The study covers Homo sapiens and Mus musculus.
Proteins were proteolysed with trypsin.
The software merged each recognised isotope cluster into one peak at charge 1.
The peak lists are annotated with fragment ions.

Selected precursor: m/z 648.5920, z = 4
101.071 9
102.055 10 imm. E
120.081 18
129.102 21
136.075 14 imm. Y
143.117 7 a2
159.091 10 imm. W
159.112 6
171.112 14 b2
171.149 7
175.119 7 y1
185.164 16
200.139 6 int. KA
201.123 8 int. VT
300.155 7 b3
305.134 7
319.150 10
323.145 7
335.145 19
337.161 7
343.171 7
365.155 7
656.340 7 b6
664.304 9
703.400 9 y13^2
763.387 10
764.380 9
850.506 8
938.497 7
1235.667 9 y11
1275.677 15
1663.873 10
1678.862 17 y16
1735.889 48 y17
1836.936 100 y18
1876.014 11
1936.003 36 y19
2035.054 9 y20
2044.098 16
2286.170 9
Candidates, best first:
1. LGEWAVVTGGTDGIGKAYAEELAKR [0.90]
Mods: none
Molecular formula: C115H183N31O37
Error: -0.1 ppm
Backbone bonds with an ion: 10 of 24
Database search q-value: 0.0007
Observed mass: 2590.339 Da
Residues whose order the peaks leave open: L1-G2, W4-A5, G10-D12, G13-I14, G15-K24